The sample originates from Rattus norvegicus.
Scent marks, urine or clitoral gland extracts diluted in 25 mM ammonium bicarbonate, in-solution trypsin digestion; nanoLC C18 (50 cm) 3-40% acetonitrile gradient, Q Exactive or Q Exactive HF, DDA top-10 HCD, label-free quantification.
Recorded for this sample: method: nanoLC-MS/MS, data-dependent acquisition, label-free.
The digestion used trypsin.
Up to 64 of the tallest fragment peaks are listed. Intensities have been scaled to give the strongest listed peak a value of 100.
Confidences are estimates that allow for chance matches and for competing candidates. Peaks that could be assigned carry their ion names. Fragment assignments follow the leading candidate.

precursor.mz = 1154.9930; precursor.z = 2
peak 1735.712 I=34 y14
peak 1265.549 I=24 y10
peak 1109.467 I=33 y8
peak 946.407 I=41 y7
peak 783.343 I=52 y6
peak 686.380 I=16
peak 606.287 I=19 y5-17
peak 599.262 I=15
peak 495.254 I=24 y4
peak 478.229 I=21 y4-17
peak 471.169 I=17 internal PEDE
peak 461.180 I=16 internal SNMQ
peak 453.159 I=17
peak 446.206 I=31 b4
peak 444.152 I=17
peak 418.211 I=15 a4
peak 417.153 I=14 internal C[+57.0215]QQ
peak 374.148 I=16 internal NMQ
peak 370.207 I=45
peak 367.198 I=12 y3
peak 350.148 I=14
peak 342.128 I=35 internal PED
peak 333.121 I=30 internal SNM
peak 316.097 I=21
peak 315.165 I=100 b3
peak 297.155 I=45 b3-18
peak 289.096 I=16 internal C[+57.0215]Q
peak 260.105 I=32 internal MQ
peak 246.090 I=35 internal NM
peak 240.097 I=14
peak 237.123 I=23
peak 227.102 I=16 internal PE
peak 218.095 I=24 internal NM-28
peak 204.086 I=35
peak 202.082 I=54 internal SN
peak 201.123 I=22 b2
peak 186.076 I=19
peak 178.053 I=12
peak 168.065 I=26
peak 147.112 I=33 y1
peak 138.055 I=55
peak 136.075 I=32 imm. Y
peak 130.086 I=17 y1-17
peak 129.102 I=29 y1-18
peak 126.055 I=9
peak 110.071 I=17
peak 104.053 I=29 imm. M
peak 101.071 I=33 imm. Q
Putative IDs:
  ISNMQPEDEGVYYC[+57.0215]QQGYK | 0.99
PTMs: carbamidomethylation on C14; Intensity explained: 73%; Bonds covered: 11 of 18; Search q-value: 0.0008